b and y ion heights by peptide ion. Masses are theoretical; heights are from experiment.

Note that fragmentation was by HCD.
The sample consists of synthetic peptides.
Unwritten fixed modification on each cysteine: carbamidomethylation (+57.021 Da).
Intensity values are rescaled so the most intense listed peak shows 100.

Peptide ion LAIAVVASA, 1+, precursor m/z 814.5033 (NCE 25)
177.0870 1 y2
185.1284 4 b2
248.1241 2 y3
298.2125 14 b3
347.1925 4 y4
369.2496 48 b4
446.2609 7 y5
468.3181 100 b5
517.2980 4 y6
567.3865 76 b6
630.3821 3 y7
638.4236 55 b7
725.4556 26 b8

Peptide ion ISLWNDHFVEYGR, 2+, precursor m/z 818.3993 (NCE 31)
175.1190 18 y1
201.1234 34 b2
232.1404 24 y2
314.2074 7 b3
395.2037 55 y3
454.2247 17 y7(2+)
500.2867 10 b4
511.7382 7 y8(2+)
524.2463 44 y4
568.7596 31 y9(2+)
614.3297 3 b5
623.3148 53 y5
661.7993 74 y10(2+)
718.3413 48 y11(2+)
729.3566 4 b6
731.3435 2 b12(2+)
761.8573 53 y12(2+)
770.3832 73 y6
866.4155 11 b7
907.4421 100 y7
1013.4839 10 b8
1022.4690 44 y8
1112.5524 8 b9
1136.5120 89 y9
1241.5950 7 b10
1322.5913 44 y10
1404.6583 3 b11
1435.6753 9 y11
1522.7074 4 y12

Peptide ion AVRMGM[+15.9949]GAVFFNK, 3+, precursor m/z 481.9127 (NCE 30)
147.1128 24 y1
171.1128 5 b2
261.1557 58 y2
278.1499 4 y4(2+)
327.2139 6 b3
331.6593 7 b6(2+)
360.1700 25 b7(2+)
395.6886 13 b8(2+)
408.2242 45 y3
515.2759 30 b5
555.2925 100 y4
637.3126 32 y11(2+)
654.3610 84 y5
662.3113 6 b6
719.3327 60 b7
725.3981 5 y6
782.4196 23 y7
790.3698 54 b8
889.4382 12 b9

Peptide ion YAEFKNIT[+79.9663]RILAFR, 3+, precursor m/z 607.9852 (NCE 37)
175.1190 62 y1
235.1077 100 b2
322.1874 9 y2
364.1503 25 b3
388.2505 21 y6(2+)
393.2245 15 y3
506.3085 18 y4
619.3926 24 y5
794.4240 8 y12(2+)

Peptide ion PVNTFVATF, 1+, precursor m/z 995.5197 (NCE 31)
197.1284 36 b2
267.1339 4 y2
311.1714 100 b3
412.2191 80 b4
559.2875 60 b5
658.3559 26 b6
729.3930 6 b7

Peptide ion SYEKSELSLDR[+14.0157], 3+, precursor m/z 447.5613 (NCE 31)
189.1346 42 y1
251.1026 12 b2
252.6425 2 y4(2+)
304.1616 34 y2
380.1452 3 b3
417.2456 41 y3
481.2693 12 y8(2+)
504.2776 100 y4
508.2402 3 b4
545.7906 6 y9(2+)
617.3617 30 y5
627.3223 5 y10(2+)
724.3148 17 b6
746.4043 14 y6
833.4363 53 y7
837.3989 2 b7
961.5313 3 y8

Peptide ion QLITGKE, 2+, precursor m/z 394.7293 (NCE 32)
148.0604 27 y1
242.1499 9 b2
276.1554 30 y2
321.2027 12 b6(2+)
333.1768 53 y3
434.2245 100 y4
547.3086 39 y5

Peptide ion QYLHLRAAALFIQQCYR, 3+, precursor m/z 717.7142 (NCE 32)
175.1190 23 y1
292.1292 16 b2
405.2133 7 b3
477.2694 9 b8(2+)
498.2129 7 y3
512.7880 27 b9(2+)
569.3300 27 b10(2+)
626.2715 48 y4
642.8642 9 b11(2+)
748.8932 9 y12(2+)
754.3301 100 y5
805.4352 9 y13(2+)
867.4141 64 y6
873.9647 39 y14(2+)
930.5067 70 y15(2+)
1014.4825 50 y7
1127.5667 7 y8
1137.6527 16 b10

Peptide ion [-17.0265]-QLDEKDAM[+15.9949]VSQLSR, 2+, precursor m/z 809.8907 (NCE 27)
175.1190 16 y1
225.1234 8 b2
262.1510 29 y2
340.1503 14 b3
375.2350 19 y3
469.1929 7 b4
503.2936 18 y4
575.7979 50 y10(2+)
590.3256 73 y5
597.2878 7 b5
640.3192 100 y11(2+)
689.3940 45 y6
697.8326 21 y12(2+)
712.3148 51 b6
783.3519 22 b7
836.4294 30 y7
907.4666 48 y8
930.3873 9 b8
1022.4935 79 y9
1029.4557 10 b9
1116.4878 3 b10
1150.5885 11 y10
1244.5464 5 b11
1357.6304 5 b12
1444.6625 3 b13

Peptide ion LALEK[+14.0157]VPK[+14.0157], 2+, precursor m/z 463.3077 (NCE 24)
161.1284 13 y1
185.1284 39 b2
258.1812 39 y2
298.2125 6 b3
357.2496 13 y3
371.2471 100 y6(2+)
406.7657 95 y7(2+)
427.2551 10 b4
499.3603 26 y4
569.3657 4 b5
628.4028 32 y5
668.4341 39 b6
741.4869 57 y6
765.4869 11 b7
812.5240 21 y7

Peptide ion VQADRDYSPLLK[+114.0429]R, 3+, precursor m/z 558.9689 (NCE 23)
175.1190 3 y1
228.1343 18 b2
299.1714 2 b3
343.1668 1 b6(2+)
370.7425 57 y5(2+)
414.2585 7 y6(2+)
417.2568 7 y2
424.6985 4 b7(2+)
468.2145 15 b8(2+)
495.7902 2 y7(2+)
516.7409 6 b9(2+)
530.3409 18 y3
553.3036 14 y8(2+)
573.2829 6 b10(2+)
629.8250 2 b11(2+)
631.3542 2 y9(2+)
643.4250 8 y4
688.8677 8 y10(2+)
724.3862 100 y11(2+)
740.4777 32 y5
750.8939 1 b12(2+)
788.4155 21 y12(2+)
827.5098 3 y6
848.3897 7 b7
935.4218 27 b8
1145.5586 1 b10

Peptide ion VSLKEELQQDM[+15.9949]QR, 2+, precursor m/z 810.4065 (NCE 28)
175.1190 15 y1
303.1775 15 y2
450.2129 15 y3
557.3293 5 b5
565.2399 5 y4
660.8143 25 y10(2+)
686.3719 5 b6
693.2985 15 y5
717.3563 20 y11(2+)
760.8723 15 y12(2+)
799.4560 10 b7
821.3571 20 y6
934.4411 100 y7
1063.4836 20 y8
1192.5262 30 y9